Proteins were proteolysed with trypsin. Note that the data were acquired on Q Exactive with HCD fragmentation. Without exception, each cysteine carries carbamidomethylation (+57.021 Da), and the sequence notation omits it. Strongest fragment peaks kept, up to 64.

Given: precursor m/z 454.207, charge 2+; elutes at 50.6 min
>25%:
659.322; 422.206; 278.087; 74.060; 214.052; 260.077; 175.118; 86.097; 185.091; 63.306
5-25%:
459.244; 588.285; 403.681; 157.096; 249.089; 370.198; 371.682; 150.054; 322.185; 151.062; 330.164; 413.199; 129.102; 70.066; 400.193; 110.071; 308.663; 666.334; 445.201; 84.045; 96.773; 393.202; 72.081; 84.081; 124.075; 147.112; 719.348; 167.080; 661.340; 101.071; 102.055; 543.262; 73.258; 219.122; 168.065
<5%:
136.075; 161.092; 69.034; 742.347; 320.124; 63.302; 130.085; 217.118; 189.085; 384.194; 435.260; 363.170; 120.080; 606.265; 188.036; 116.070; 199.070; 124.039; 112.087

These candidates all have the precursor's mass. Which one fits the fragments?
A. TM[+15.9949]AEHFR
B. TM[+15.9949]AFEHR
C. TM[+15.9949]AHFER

A, namely TM[+15.9949]AEHFR.

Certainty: very strong
Annotation: a1 74.060, imm E-18 84.045, imm E 102.055, imm H 110.071, imm R-17 112.087, imm F 120.080, y1 175.118, b2-64 185.091, b2 249.089, b3 320.124, y2 322.185, y5(2+) 330.164, y6-64(2+) 371.682, y6(2+) 403.681, precursor-64(2+) 422.206, precursor-18(2+) 445.201, y3 459.244, y4 588.285, y5 659.322